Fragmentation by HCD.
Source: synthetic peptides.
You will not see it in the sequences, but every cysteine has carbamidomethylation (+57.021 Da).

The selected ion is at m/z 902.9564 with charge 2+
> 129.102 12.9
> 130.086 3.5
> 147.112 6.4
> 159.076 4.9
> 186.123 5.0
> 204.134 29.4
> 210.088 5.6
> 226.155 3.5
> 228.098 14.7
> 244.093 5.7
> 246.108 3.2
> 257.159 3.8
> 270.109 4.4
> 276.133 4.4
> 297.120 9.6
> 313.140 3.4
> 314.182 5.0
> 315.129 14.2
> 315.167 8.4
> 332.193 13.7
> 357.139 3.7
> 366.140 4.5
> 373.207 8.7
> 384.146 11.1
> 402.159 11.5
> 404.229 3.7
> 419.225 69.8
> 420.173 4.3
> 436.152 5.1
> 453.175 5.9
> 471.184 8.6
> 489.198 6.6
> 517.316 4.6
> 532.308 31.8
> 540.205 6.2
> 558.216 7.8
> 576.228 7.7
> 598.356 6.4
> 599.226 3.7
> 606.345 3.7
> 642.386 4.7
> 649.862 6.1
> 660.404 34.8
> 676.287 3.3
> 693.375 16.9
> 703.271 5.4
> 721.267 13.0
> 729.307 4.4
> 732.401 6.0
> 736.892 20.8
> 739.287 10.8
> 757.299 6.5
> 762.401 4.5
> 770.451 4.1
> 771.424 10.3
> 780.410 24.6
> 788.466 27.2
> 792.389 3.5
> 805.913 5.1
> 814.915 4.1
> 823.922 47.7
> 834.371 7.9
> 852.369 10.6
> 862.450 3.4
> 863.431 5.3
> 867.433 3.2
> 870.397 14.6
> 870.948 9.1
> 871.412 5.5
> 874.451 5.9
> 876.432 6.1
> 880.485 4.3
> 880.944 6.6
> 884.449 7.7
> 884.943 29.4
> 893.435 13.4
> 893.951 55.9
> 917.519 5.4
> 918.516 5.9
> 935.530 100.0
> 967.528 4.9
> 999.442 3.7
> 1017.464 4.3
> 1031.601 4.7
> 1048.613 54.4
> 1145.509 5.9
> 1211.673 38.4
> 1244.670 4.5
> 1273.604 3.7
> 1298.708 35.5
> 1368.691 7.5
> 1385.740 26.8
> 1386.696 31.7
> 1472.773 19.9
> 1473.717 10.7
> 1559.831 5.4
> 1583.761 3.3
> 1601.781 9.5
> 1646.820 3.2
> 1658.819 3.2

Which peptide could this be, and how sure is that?
GTSSSSSYIFQKISQGK - 99%

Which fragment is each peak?
y8 935.53, y4 419.23, precursor-H2O++ 893.95, y9 1048.61, y15++ 823.92, y10 1211.67, y11 1298.71, y6 660.40, y5 532.31, b13 1386.70, y2 204.13, y7 788.47, y12 1385.74, y14++ 780.41, y13++ 736.89, y13 1472.77, y12++ 693.38, b3-H2O 228.10, b9 870.40, b4-H2O 315.13, y3 332.19, y1-H2O 129.10, b5-H2O 402.16, b8-H2O 739.29, b14 1473.72, b9-H2O 852.37, y7-NH3 771.42, b15 1601.78, y3-NH3 315.17, b7-H2O 576.23, b13-H2O 1368.69, b6-H2O 489.20, b8 757.30, y1 147.11, y11++ 649.86, y8-NH3 918.52, b11 1145.51, y16++ 874.45, y8-H2O 917.52, y3-H2O 314.18, y2-H2O 186.12, b2 159.08, y9-NH3 1031.60, y6-H2O 642.39, int. IFQK 517.32, int. FQ 276.13, a8 729.31, b5 420.17, b10 1017.46, y7-H2O 770.45, y15-H2O++ 814.92, int. QK 257.16, y10++ 606.35, b10-H2O 999.44, b12 1273.60, int. FQK 404.23, b15-H2O++ 792.39, y1-NH3 130.09, b15-H2O 1583.76, b16 1658.82, y15 1646.82, b3 246.11

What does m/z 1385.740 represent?
The signal at m/z 1385.740 is annotated y12: the last 12 residues (SSYIFQKISQGK), charge 1+.